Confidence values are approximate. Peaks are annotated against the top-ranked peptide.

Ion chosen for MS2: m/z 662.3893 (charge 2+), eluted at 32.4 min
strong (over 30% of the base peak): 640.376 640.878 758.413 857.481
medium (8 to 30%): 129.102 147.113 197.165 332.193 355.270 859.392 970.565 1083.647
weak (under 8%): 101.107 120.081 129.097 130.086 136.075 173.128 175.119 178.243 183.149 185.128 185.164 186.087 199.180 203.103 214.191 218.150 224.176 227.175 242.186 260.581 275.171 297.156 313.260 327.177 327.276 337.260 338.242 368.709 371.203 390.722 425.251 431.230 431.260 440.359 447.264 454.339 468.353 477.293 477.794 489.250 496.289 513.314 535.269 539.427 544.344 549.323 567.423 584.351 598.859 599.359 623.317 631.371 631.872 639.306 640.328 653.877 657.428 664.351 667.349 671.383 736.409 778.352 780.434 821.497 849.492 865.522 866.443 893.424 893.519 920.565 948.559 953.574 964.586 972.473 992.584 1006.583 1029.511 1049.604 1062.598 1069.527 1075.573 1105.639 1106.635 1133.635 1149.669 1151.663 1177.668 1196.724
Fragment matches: 147.113 y1, 218.150 y2, 275.171 y3, 332.193 y4, 431.260 y5, 544.344 y6, 657.428 y7, 953.574 y10, 477.293 y10^2, 598.859 y12^2, 371.203 b3, 667.349 b6, 780.434 b7, 390.722 b7^2, 893.519 b8, 447.264 b8^2, 992.584 b9, 1049.604 b10, 1106.635 b11, 1177.668 b12, 129.102 y1-H2O, 130.086 y1-NH3, 865.522 a8, 964.586 a9, 1149.669 a12, 653.877 precursor-NH3^2, 101.107 K immonium, 477.794 y10^2 13C, 599.359 y12^2 13C
Ranking:
1) [+26.0157]-TSRPAQLLVGGAK (0.80)

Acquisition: The sample under study is from Prevotella intermedia ATCC 25611 = DSM 20706. Sample details: strain: ATCC 25611; medium: brain-heart infusion and tryptic soy broth with hemin, vitamin K and cysteine; time: 24 h growth. Proteins were cut into peptides with trypsin. MS instrument: Orbitrap Fusion Lumos | fragmentation: HCD.